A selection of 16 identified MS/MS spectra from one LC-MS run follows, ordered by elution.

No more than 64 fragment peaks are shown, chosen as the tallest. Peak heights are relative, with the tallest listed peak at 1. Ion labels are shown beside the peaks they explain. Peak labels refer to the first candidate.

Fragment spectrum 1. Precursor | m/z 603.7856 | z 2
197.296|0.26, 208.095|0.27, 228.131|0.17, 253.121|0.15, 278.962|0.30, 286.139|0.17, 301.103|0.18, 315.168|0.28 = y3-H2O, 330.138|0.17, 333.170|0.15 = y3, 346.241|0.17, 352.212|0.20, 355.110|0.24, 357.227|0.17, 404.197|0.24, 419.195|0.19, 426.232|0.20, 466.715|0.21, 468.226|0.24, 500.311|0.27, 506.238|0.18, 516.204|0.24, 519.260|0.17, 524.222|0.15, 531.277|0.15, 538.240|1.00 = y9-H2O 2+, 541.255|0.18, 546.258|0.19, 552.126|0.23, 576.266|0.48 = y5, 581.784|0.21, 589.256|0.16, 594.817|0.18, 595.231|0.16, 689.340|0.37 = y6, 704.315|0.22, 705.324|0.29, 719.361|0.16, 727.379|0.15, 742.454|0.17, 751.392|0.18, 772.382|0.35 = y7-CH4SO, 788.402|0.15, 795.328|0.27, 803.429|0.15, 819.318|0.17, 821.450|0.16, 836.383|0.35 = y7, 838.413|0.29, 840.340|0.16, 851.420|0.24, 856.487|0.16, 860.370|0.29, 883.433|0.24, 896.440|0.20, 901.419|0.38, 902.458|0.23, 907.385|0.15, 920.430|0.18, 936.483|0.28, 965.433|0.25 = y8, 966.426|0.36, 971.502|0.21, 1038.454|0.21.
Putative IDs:
- IQEM[Oxidation]IENADK, confident
Calculated mass: 1205.5598 Da
Mass error: -2.6 ppm
Order not fixed by the main ion series: I1-Q2, E6-N7, A8-K10

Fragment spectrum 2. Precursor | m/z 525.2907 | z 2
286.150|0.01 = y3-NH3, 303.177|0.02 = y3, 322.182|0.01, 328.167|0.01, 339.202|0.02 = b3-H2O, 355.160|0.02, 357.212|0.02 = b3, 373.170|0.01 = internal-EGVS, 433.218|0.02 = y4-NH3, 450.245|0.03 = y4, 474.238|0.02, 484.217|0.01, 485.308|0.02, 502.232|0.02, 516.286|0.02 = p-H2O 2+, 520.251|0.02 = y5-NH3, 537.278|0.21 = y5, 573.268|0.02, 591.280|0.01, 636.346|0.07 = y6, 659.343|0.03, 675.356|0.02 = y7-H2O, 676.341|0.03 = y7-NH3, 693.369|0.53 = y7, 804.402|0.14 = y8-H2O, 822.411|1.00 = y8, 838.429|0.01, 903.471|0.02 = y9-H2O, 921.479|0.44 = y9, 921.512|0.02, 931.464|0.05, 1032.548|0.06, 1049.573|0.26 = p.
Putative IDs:
- KVEGVSFAGR, confident
Calculated mass: 1048.5665 Da
Mass error: +0.3 ppm
Order not fixed by the main ion series: A8-R10

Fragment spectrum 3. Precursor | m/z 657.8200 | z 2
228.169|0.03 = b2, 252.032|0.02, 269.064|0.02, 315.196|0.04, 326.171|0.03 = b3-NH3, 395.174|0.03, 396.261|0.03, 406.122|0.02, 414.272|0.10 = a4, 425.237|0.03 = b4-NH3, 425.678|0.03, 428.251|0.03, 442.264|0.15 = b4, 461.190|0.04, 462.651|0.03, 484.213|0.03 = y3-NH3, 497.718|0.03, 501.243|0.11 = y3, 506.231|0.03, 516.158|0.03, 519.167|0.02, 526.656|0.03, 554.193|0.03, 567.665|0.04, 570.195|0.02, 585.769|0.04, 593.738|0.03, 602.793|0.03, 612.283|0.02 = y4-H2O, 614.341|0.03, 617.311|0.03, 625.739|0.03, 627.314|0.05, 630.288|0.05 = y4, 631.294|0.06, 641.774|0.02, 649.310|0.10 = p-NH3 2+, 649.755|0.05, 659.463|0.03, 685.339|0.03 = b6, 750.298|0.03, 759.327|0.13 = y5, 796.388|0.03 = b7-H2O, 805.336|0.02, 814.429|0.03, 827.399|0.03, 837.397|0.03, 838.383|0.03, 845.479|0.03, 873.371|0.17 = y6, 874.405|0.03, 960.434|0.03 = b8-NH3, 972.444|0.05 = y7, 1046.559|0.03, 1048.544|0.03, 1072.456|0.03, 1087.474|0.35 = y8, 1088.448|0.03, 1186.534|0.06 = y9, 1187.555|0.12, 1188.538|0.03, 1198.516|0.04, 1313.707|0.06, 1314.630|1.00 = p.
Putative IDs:
- KVDVNEEYYR, confident
Calculated mass: 1313.6252 Da
Mass error: +0.2 ppm
Order not fixed by the main ion series: Y8-R10

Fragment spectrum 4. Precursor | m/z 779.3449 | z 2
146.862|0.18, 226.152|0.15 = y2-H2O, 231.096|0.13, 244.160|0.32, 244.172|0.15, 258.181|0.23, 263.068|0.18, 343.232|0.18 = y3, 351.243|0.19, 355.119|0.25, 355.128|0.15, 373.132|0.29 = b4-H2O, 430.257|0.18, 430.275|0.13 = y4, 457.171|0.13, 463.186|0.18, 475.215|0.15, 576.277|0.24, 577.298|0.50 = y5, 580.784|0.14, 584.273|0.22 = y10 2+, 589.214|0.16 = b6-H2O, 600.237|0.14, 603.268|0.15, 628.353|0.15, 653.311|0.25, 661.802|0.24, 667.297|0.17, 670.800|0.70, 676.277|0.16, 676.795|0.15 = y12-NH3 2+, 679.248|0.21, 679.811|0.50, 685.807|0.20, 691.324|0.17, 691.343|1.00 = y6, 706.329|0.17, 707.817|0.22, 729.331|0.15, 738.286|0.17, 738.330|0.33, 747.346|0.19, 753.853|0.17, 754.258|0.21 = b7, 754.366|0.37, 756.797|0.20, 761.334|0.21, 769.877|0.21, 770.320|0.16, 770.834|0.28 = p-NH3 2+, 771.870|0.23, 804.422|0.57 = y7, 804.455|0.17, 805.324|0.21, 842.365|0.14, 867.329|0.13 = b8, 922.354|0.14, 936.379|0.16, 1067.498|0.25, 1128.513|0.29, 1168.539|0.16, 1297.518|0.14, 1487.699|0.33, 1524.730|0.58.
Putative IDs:
- STSDTDM[Oxidation]LNM[Oxidation]SVPK, fairly confident
Calculated mass: 1556.6698 Da
Mass error: +3.5 ppm
Order not fixed by the main ion series: S1-D4, T5-M7, V12-K14

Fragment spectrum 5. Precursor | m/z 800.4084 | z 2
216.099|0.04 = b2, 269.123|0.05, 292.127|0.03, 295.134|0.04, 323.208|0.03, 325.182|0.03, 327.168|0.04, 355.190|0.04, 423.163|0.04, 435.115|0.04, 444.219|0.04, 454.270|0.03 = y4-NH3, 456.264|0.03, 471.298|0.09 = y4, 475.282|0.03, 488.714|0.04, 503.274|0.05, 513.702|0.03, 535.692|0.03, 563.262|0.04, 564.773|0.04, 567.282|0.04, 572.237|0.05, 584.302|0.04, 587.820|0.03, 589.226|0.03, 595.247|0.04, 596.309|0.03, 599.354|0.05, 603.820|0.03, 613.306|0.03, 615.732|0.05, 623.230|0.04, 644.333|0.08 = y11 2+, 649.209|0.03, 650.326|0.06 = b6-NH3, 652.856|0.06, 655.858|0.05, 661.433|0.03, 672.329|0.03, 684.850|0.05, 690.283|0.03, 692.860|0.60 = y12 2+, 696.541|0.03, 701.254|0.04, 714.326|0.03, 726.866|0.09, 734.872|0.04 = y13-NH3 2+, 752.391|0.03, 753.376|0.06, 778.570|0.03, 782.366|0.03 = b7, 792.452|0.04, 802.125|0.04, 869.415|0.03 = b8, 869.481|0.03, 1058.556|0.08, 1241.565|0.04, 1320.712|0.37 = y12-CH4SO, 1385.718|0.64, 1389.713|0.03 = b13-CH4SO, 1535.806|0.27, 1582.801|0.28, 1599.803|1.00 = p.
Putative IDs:
- NTPPKEDSM[Oxidation]LPNLK, fairly confident
Calculated mass: 1598.7974 Da
Mass error: +3.0 ppm
Order not fixed by the main ion series: N1-T2, P4-D7, M9-L10, P11-K14

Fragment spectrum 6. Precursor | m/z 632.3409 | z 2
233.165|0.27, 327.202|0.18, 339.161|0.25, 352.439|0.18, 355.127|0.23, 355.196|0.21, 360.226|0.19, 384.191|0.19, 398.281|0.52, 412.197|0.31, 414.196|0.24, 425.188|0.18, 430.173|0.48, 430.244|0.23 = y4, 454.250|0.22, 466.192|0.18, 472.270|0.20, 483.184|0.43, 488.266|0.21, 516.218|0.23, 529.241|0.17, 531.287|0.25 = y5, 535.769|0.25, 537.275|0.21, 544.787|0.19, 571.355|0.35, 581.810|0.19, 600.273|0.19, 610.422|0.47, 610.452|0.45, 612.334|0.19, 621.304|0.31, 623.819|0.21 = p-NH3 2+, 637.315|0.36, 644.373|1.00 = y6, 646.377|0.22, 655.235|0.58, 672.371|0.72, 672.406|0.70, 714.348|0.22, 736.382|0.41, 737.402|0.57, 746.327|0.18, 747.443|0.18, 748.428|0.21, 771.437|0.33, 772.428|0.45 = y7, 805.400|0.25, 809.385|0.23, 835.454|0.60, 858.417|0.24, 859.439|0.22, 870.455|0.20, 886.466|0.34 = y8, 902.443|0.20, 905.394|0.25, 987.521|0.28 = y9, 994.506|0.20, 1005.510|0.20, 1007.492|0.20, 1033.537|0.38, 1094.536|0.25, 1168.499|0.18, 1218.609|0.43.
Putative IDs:
- YLTNQITPGTR, fairly confident
Calculated mass: 1262.6619 Da
Mass error: +4.2 ppm
Order not fixed by the main ion series: Y1-L2, P8-R11

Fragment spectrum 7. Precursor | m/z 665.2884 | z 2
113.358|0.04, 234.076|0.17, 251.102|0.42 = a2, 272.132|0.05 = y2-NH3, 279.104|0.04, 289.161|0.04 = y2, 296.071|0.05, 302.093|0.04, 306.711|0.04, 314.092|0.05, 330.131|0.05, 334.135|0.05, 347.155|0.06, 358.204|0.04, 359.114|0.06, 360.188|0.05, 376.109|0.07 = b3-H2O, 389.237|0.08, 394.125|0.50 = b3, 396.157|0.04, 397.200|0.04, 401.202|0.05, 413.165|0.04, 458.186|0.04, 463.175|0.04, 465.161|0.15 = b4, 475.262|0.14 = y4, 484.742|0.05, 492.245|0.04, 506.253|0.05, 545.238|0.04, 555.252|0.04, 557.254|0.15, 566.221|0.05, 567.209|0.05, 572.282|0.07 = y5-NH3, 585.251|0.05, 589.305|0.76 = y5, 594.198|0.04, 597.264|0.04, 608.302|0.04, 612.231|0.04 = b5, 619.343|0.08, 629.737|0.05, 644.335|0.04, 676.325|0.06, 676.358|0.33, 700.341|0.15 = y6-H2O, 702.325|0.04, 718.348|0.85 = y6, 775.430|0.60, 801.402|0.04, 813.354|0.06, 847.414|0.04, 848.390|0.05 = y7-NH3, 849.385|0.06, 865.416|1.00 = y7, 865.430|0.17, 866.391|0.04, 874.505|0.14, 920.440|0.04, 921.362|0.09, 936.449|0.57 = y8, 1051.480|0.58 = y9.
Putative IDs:
- DYDAFENSVNR, confident
Calculated mass: 1328.5633 Da
Mass error: -0.8 ppm
Order not fixed by the main ion series: D1-Y2, S8-V9, N10-R11

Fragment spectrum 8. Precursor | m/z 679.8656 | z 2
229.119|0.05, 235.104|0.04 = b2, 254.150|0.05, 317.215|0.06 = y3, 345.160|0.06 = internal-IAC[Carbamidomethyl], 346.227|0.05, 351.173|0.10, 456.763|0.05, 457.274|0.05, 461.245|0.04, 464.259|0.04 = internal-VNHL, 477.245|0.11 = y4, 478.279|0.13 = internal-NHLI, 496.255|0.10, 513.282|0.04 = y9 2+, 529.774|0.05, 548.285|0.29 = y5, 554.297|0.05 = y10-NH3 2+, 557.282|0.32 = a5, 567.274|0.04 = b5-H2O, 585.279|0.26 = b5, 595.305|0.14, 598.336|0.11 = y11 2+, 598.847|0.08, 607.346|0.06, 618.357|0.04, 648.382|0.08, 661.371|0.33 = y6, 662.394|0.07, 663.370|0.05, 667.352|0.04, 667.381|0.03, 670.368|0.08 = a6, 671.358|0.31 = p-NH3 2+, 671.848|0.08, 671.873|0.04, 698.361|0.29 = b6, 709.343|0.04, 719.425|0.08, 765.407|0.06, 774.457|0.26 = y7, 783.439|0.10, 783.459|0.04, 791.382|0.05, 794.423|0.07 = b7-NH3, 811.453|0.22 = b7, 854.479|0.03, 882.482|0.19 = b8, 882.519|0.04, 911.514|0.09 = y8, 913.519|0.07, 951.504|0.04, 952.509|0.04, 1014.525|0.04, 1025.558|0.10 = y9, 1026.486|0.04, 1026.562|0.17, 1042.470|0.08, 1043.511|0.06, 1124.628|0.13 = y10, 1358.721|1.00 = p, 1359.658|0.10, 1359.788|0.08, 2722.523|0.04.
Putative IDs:
- YAVNHLIAC[Carbamidomethyl]IGK, confident
Calculated mass: 1357.7176 Da
Mass error: -0.7 ppm
Order not fixed by the main ion series: I10-K12

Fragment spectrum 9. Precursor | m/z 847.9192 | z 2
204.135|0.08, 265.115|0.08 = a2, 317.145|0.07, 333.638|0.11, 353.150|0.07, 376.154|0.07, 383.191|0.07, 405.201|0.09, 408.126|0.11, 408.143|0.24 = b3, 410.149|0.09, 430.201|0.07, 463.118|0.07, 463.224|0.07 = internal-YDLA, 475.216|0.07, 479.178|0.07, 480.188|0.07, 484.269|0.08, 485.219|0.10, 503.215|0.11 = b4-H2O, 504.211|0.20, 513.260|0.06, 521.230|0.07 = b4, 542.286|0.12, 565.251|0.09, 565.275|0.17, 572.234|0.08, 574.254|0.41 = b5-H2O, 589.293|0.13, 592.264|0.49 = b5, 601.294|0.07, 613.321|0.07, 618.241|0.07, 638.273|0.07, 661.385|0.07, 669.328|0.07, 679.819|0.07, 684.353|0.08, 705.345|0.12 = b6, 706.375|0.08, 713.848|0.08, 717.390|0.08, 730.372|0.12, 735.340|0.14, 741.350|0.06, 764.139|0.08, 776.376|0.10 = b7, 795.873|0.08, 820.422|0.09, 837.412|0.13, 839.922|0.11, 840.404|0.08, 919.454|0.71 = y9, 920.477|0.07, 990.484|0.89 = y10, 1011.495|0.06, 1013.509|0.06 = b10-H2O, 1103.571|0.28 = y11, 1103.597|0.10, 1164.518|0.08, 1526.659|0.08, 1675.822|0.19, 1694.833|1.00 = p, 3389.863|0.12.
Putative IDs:
- EYDLAIAAPSTTESAR, fairly confident
Calculated mass: 1693.8159 Da
Mass error: +4.7 ppm
Order not fixed by the main ion series: E1-D3, A8-R16

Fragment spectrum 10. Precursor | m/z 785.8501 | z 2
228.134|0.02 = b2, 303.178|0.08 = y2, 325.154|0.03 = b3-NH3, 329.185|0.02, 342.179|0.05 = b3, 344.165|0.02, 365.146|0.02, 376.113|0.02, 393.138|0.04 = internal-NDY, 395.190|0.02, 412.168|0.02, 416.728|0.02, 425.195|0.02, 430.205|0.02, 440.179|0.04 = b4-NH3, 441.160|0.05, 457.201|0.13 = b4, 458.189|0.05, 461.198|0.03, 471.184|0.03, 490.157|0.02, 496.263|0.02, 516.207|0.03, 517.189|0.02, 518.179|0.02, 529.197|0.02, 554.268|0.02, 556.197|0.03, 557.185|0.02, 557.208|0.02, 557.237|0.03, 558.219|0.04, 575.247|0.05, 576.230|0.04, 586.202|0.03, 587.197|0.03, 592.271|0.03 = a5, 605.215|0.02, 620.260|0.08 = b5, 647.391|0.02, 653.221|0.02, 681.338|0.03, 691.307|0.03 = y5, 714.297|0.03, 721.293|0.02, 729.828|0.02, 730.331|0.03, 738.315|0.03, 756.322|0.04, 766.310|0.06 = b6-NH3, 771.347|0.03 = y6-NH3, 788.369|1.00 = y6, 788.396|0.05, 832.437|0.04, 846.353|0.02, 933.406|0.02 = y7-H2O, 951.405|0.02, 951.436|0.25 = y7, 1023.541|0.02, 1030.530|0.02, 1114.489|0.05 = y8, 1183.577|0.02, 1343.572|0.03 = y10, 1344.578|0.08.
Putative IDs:
- NLNDYYPSWDQR, confident
Calculated mass: 1569.6848 Da
Mass error: +0.5 ppm
Order not fixed by the main ion series: N1-L2, S8-D10, Q11-R12

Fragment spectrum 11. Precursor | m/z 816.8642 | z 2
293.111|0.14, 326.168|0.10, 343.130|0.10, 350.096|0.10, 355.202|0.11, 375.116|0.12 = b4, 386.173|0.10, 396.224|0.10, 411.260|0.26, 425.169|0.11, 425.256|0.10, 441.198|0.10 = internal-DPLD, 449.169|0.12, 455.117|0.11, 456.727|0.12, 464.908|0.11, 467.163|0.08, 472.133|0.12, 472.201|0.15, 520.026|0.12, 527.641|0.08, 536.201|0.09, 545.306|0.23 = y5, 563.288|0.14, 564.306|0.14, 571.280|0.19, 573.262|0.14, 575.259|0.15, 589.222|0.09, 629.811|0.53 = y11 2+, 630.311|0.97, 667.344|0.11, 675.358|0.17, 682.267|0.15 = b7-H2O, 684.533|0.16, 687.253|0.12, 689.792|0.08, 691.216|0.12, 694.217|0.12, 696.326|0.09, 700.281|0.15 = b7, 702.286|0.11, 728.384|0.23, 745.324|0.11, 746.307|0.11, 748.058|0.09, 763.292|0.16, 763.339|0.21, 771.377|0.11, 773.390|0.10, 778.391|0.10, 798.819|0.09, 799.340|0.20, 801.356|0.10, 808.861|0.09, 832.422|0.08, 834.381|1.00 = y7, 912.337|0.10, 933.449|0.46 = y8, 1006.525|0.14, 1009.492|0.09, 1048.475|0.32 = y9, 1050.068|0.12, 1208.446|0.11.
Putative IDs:
- GDSDPLDVC[Carbamidomethyl]EIGEAR, fairly confident
Calculated mass: 1631.7097 Da
Mass error: +2.5 ppm
Order not fixed by the main ion series: G1-D4, P5-L6, C9-E10, I11-R15

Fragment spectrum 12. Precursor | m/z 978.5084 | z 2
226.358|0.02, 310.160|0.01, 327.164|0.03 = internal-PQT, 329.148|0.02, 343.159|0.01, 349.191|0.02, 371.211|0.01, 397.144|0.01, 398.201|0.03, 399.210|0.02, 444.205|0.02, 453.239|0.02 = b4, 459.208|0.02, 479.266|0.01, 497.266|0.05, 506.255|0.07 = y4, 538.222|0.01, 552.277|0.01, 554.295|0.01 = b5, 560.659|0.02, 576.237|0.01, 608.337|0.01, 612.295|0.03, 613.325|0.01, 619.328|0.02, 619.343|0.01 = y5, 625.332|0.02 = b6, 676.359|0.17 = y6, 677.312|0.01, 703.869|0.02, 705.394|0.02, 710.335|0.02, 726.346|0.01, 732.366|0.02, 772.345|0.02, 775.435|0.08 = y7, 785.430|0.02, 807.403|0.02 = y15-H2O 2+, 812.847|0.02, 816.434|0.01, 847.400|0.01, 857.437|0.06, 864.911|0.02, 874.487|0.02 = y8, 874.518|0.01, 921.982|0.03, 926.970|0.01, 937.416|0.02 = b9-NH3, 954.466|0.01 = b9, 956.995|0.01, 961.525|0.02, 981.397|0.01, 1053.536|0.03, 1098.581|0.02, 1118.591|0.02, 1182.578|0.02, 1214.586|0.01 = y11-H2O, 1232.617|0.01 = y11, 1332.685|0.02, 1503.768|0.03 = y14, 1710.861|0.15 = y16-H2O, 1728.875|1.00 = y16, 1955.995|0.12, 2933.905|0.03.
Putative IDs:
- NIPQTAVDDQVVGLETTR, confident
Calculated mass: 1954.9960 Da
Mass error: +3.2 ppm
Order not fixed by the main ion series: N1-I2, P3-Q4, E15-R18

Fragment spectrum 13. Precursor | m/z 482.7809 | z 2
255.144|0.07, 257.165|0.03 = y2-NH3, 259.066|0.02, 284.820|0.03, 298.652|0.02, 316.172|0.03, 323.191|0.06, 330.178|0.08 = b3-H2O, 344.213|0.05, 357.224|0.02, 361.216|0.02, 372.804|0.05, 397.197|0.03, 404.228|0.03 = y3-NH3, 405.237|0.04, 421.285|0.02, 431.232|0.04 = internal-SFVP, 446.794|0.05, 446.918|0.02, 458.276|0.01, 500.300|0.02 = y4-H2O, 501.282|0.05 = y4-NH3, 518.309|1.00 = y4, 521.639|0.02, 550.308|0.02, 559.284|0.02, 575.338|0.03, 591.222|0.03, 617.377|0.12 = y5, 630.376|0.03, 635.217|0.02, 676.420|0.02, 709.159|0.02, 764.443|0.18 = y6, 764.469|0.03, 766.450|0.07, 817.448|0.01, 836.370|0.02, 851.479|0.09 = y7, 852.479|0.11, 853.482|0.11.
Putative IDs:
- LSFVPFVR, confident
Calculated mass: 963.5542 Da
Mass error: -7.2 ppm
Order not fixed by the main ion series: P5-R8

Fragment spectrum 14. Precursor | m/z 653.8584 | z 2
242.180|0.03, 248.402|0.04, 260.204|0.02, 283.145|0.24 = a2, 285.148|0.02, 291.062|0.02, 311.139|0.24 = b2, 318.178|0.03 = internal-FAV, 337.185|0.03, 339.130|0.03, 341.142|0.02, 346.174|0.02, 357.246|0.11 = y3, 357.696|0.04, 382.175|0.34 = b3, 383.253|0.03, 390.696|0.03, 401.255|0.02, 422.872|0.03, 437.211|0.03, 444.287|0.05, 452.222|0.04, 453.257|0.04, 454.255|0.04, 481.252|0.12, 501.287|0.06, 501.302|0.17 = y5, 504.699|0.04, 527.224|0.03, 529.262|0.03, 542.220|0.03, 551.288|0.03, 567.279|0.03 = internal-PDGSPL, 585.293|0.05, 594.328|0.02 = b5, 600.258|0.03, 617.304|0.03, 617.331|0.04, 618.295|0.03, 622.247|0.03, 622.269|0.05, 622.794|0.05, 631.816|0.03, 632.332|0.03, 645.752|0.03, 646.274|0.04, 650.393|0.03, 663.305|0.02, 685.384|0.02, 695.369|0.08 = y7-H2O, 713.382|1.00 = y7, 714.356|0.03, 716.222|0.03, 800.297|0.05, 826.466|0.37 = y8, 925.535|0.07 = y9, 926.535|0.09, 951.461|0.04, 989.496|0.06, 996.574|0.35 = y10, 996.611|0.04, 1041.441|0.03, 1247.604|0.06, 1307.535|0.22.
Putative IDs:
- YFAVIPDGSPLK, confident
Calculated mass: 1305.6969 Da
Mass error: +4.1 ppm
Order not fixed by the main ion series: Y1-F2, P6-D7, G8-S9, P10-K12

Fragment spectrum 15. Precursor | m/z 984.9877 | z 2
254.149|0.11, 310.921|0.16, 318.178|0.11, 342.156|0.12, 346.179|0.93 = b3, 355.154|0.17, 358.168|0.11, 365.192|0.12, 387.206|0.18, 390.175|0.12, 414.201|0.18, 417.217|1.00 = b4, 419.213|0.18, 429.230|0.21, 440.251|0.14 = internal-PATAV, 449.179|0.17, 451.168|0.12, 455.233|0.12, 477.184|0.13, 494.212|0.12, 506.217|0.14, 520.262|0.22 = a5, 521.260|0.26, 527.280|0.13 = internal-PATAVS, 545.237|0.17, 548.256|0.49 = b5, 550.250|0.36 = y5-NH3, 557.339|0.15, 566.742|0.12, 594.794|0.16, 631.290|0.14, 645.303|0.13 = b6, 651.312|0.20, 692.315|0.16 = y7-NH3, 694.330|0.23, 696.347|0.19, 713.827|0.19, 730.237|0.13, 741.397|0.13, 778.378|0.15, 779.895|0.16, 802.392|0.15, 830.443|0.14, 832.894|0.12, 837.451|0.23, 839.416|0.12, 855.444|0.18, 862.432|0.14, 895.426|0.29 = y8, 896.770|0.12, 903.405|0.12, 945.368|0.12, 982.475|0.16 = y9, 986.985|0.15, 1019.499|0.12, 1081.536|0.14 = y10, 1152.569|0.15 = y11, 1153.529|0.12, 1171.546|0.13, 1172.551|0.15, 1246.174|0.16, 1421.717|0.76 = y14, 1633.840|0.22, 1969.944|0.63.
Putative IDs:
- M[Oxidation]VVAMPATAVSWAAYEAGK, fairly confident
Calculated mass: 1967.9485 Da
Mass error: +6.3 ppm
Order not fixed by the main ion series: M1-V3, A7-T8, W12-K19

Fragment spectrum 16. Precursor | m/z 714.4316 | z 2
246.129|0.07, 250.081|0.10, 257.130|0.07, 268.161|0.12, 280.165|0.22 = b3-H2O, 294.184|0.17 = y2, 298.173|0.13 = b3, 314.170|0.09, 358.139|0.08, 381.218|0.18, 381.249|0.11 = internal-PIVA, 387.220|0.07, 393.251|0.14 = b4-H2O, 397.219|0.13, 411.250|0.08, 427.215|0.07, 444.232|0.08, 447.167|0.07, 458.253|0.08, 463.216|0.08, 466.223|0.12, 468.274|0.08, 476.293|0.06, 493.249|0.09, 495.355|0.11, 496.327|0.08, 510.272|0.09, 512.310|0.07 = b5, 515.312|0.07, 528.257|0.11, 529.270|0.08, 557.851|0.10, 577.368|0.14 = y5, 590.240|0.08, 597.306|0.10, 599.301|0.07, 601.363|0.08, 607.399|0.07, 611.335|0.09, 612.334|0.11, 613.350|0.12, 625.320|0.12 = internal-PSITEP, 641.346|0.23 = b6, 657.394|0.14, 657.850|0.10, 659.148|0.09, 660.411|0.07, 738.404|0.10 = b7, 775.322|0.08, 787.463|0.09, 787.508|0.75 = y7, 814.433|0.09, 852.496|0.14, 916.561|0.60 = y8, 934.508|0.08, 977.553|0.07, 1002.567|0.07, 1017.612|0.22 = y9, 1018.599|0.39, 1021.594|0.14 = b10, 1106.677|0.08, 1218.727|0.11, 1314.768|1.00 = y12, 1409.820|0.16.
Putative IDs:
- LPSITEPIVALFK, confident
Calculated mass: 1426.8436 Da
Mass error: +3.6 ppm
Order not fixed by the main ion series: P2-S3, V9-A10, F12-K13

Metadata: The origin of the sample is Schizosaccharomyces pombe 927. Enzyme used for proteolysis: trypsin. For these measurements the instrument was timsTOF Pro.